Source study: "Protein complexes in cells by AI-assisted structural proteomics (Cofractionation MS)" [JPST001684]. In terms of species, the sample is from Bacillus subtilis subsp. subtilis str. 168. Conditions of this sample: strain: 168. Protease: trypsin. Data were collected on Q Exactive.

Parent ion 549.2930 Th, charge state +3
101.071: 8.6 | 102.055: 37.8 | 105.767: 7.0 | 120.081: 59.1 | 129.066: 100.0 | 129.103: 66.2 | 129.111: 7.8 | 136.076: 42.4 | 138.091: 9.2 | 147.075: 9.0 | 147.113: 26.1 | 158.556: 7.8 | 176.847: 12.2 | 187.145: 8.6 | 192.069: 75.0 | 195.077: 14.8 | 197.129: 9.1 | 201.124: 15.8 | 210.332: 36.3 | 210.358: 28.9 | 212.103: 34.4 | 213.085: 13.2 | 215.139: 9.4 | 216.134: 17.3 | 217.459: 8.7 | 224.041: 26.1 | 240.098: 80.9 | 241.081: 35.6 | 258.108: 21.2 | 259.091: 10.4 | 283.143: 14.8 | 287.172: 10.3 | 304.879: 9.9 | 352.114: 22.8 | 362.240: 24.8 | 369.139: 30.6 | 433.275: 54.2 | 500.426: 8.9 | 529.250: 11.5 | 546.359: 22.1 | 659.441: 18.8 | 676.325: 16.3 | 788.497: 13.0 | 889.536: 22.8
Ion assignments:
| m/z | ion |
|---|---|
| 147.113 | y1 +K |
| 362.240 | y3 +SK |
| 433.275 | y4 +A |
| 546.359 | y5 +I |
| 659.441 | y6 +L |
| 788.497 | y7 +E |
| 889.536 | y8 +T |
| 258.108 | b2 +EQ |
| 129.103 | y1-18 |
| 240.098 | b2-18 |
| 241.081 | b2-17 |
| 369.139 | b3-18 |
| 102.055 | a1 |
| 287.172 | internal ASK |
| 101.071 | Imm-Q |
Candidate: EQEEQLTELIASKK
Confidence: 99%
Elemental formula: C70H120N18O27 | Theoretical neutral mass: 1644.8570 Da | Intensity explained: 42% | Cleavages seen: 8 of 13 | Precursor neutral mass: 1644.857 Da | Order not shown by the fragments: E1-Q2, E3-L6, S12-K13